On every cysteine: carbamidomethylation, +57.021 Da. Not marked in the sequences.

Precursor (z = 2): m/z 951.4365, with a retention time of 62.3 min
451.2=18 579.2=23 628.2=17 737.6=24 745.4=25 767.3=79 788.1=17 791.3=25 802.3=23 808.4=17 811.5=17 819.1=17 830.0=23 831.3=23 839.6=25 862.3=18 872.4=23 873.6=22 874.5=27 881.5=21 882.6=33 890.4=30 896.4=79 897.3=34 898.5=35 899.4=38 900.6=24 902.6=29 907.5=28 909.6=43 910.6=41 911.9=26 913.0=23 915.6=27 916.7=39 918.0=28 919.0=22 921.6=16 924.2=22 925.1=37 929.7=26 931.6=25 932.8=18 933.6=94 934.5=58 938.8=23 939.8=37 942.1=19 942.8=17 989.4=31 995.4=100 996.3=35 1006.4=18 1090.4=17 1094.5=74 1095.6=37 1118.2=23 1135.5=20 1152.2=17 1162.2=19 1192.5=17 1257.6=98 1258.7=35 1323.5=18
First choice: SSENNLYVVEGMQFER (99%)
Mods: none; Calculated monoisotopic mass: 1900.8625 Da; Error: -2.1 ppm; Explained intensity: 40%; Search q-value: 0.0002; Residues whose order the peaks leave open: S1-L6, F14-R16
Annotation: 451.2 y3 | 579.2 y4 | 628.2 b6-NH3 | 767.3 y6 | 791.3 b7-NH3 | 808.4 b7 | 890.4 b8-NH3 | 896.4 y7 | 897.3 y7 isotope | 907.5 b8 | 995.4 y8 | 996.3 y8 isotope | 1006.4 b9 | 1094.5 y9 | 1095.6 y9 isotope | 1135.5 b10 | 1192.5 b11 | 1257.6 y10 | 1258.7 y10 isotope | 1323.5 b12

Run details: Cleaved with trypsin. How were the ions fragmented? By CID. MS2 resolution: low (0.5 m/z tolerance).